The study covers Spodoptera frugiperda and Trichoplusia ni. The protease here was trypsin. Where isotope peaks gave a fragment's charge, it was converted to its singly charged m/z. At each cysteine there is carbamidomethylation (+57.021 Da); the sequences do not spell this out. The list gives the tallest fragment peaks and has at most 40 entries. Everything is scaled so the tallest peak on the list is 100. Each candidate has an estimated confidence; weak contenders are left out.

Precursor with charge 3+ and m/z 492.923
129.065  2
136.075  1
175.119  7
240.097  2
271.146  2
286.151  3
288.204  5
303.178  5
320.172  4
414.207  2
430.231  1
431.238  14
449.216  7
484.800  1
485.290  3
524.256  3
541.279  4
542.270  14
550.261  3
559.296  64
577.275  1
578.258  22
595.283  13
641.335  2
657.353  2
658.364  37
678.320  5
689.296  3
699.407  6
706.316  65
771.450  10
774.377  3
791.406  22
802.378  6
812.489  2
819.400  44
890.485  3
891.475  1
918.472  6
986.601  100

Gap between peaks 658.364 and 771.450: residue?
The step is 113.086; leucine or isoleucine (L/I) has residue mass 113.084 and matches it.

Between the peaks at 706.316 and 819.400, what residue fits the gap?
Observed 113.084, residue mass 113.084, matched to leucine or isoleucine (L/I).

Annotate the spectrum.
175.119 is y1 +R; 303.178 is y2 +Q; 431.238 is y3 +Q; 559.296 is y4 +Q; 658.364 is y5 +V; 771.450 is y6 +L; 320.172 is b2 +RY; 449.216 is b3 +E; 578.258 is b4 +E; 706.316 is b5 +Q; 819.400 is b6 +L; 918.472 is b7 +V; 286.151 is y2-17; 414.207 is y3-17; 542.270 is y4-17; 641.335 is y5-17; 689.296 is b5-17; 802.378 is b6-17; 550.261 is a4; 678.320 is a5; 791.406 is a6; 136.075 is immonium Y

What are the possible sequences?
RYEEQLVQQQR - very strong

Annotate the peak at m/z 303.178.
At m/z 303.178 the ion is y2, which denotes the last 2 residues (QR), charge 1+.

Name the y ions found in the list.
y1, y2, y3, y4, y5 and y6.